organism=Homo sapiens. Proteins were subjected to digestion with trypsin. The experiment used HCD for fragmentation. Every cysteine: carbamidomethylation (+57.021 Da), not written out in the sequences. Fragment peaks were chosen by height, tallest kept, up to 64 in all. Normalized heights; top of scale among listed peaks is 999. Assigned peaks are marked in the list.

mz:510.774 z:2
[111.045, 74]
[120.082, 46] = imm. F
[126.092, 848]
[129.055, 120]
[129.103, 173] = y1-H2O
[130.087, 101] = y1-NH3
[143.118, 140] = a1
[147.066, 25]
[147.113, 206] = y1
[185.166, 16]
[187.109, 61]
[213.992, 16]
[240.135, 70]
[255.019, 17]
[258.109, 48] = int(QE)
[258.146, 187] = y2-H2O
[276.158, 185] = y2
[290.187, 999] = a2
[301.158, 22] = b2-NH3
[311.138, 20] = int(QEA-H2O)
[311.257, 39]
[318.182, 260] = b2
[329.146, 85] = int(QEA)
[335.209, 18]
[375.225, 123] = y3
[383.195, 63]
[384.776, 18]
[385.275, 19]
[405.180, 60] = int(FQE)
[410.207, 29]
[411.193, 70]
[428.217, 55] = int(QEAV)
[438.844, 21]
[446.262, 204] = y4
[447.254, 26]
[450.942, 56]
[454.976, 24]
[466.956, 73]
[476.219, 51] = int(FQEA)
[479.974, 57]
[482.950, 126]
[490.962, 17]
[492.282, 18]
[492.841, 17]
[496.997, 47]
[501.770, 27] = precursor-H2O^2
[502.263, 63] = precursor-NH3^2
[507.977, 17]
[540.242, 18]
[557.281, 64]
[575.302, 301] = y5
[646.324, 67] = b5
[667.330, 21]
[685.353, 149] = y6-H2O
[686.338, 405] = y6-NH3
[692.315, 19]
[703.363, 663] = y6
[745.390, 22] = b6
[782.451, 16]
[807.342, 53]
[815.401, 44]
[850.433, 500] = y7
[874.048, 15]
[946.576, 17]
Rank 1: [Acetyl]-KFQEAVEK
Estimated probability: 0.95
Explained intensity: 69%; Cleavages seen: 7 of 7; From protein: Endoplasmic reticulum mannosyl-oligosaccharide 1,2-alpha-mannosidase (MAN1B1, Q9UKM7); Taxon: Homo sapiens; Measured neutral mass: 1019.533 Da; Order taken from the database: none